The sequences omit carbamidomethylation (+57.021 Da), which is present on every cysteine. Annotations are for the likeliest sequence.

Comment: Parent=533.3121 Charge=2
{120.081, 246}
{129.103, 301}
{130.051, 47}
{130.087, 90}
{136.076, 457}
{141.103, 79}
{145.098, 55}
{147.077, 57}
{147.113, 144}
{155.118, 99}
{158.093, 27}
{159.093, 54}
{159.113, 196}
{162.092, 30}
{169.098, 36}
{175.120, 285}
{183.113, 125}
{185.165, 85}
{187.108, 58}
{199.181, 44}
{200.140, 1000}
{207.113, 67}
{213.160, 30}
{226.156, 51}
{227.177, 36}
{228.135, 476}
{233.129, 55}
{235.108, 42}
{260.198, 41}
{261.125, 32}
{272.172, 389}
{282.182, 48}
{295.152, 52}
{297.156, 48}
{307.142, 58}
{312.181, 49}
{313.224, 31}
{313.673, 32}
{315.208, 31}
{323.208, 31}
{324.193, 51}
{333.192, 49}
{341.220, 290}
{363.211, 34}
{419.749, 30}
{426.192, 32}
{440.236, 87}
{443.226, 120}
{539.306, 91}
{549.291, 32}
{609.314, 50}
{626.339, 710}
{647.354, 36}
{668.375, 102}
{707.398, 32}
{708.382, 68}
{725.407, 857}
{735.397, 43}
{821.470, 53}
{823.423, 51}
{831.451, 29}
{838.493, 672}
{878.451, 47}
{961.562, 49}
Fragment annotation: {"y1-NH3+": 158.093, "int VS-CO": 159.113, "int VS-H2O": 169.098, "y1+": 175.120, "int LV-CO": 185.165, "int VS": 187.108, "int LL-CO": 199.181, "a2+": 200.140, "int LV": 213.160, "int LL": 227.177, "b2+": 228.135, "y2-NH3+": 295.152, "y2+": 312.181, "a3+": 313.224, "y5++": 313.673, "b3-H2O+": 323.208, "b3-NH3+": 324.193, "b3+": 341.220, "y6++": 363.211, "y7++": 419.749, "y3+": 440.236, "y4+": 539.306, "y5-NH3+": 609.314, "y5+": 626.339, "y6-H2O+": 707.398, "y6-NH3+": 708.382, "y6+": 725.407, "y7-NH3+": 821.470, "y7+": 838.493}
Peptide call: NLLVSVQHR
Match probability: 99%
Mods: none; Bond coverage: 7 of 8; Order taken from the database: N1-L2

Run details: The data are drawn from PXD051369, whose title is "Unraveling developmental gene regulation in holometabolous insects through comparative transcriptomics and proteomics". In terms of species, the sample is from Bombyx mori. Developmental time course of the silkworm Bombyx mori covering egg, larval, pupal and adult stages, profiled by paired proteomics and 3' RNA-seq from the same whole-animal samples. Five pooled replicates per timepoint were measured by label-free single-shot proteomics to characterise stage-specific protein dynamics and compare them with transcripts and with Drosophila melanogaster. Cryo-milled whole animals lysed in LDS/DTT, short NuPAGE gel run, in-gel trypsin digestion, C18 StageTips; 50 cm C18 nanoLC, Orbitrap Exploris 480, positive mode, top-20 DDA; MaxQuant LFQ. Conditions of this sample: material: whole animal; time: pupa, day 3 post-pupation; stage: pupa. Protein digestion was performed with trypsin. Which instrument and fragmentation? Orbitrap Exploris 480 and HCD.